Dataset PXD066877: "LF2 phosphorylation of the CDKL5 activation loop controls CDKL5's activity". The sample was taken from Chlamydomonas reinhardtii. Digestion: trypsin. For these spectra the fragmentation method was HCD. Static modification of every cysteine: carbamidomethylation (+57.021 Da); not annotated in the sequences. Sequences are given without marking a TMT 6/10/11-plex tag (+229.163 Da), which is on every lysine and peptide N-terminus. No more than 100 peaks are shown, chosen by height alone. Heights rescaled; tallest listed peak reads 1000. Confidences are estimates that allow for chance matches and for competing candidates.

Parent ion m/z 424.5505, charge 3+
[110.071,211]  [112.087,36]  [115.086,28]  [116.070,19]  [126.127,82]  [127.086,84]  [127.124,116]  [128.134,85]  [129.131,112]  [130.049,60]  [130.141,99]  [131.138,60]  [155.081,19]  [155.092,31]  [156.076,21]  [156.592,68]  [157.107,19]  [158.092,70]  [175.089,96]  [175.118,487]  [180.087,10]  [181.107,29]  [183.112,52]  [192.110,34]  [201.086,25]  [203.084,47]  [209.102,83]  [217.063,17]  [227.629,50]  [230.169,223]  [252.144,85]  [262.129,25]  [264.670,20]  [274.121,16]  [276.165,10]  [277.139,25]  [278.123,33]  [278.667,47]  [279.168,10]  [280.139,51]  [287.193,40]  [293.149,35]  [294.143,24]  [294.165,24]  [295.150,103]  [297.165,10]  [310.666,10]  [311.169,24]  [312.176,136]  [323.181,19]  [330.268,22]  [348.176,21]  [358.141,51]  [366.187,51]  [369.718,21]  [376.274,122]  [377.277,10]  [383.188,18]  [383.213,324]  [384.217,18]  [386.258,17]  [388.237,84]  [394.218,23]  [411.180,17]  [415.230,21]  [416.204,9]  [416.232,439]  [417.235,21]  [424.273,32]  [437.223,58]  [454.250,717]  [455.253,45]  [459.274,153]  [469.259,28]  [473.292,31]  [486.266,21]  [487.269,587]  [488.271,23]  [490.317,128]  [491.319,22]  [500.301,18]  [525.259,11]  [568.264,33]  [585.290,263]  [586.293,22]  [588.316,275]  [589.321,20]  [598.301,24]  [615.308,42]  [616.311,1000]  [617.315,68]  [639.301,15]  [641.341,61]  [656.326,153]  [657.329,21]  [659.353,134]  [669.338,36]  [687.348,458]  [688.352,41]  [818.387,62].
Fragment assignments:
ion	m/z
y1 +R	175.118
y2 +H	312.176
y2^2+	156.592
y3 +A	383.213
y3^2+	192.110
y4 +A	454.250
y4^2+	227.629
y5 +M	585.290
y5^2+	293.149
y6 +A	656.326
b1 +G	287.193
b2 +E	416.232
b3 +A	487.269
b4 +E	616.311
b5 +A	687.348
b6 +M	818.387
y1-H2O	157.107
y1-NH3	158.092
y2-H2O	294.165
y2-NH3	295.150
y3-NH3	366.187
y4-NH3	437.223
y5-NH3	568.264
y6-NH3	639.301
b3-H2O	469.259
b4-H2O	598.301
b5-H2O	669.338
a2	388.237
a3	459.274
a4	588.316
a5	659.353
internal-AM-CO	175.089
internal-AH-CO	181.107
internal-EA	201.086
internal-AM	203.084
internal-AH	209.102
internal-AMA	274.121
internal-AAH	280.139
internal-MAAH	411.180
imm H	110.071
imm R-NH3	112.087
whole tag	230.169
tag reporter	126.127
tag reporter	127.124
tag reporter	128.134
tag reporter	129.131
tag reporter	130.141
tag reporter	131.138
y3 M+1	384.217
b2 M+1	417.235
y4 M+1	455.253
b3 M+1	488.271
y5 M+1	586.293
a4 M+1	589.321
b4 M+1	617.315
y6 M+1	657.329
b5 M+1	688.352
Shortlist: {"GEAEAMAAHR": 0.99}
Chemical formula: C49[13C]4H87N16[15N]O17S
Calculated mass: 1270.6291 Da
Precursor mass error: +0.4 ppm
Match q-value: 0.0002
Species: Chlamydomonas reinhardtii
Order not fixed by the main ion series: none